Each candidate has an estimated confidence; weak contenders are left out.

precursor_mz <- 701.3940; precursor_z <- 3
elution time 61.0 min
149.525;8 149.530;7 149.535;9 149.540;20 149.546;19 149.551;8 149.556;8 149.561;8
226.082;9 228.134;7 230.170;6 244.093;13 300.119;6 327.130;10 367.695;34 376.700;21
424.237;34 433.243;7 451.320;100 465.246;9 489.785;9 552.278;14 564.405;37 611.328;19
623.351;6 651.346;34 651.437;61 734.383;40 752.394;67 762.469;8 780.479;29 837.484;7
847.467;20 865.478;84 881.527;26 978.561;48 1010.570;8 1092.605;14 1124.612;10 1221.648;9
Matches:
- [TMTpro]-C[Carbamidomethyl]SVTLLNETESLK[TMTpro], 0.99
Mods: a TMTpro tag on the N-terminus, carbamidomethylation on C1 and a TMTpro tag on K13
Monoisotopic mass: 2101.1586 Da
Error: +0.7 ppm
Intensity explained: 74%
Bonds covered: 12 of 12
Taxon: Homo sapiens
Neutral mass: 2101.160 Da
Fragment ions:
| m/z | ion |
|---|---|
| 226.08 | internal NE-18 |
| 228.13 | internal LN |
| 244.09 | internal NE |
| 451.32 | y1 |
| 465.25 | b1 |
| 552.28 | b2 |
| 564.41 | y2 |
| 623.35 | a3 |
| 651.35 | b3 |
| 651.44 | y3 |
| 734.38 | b4-18 |
| 752.39 | b4 |
| 762.47 | y4-18 |
| 780.48 | y4 |
| 837.48 | a5 |
| 847.47 | b5-18 |
| 865.48 | b5 |
| 881.53 | y5 |
| 978.56 | b6 |
| 1010.57 | y6 |
| 1092.61 | b7 |
| 1124.61 | y7 |
| 1221.65 | b8 |

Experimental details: Taxon: Homo sapiens. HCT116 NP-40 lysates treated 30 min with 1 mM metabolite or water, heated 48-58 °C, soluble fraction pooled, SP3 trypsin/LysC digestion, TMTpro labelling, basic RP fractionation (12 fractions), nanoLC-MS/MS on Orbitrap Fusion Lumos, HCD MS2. enzyme=trypsin. These are HCD spectra acquired on Orbitrap Fusion Lumos.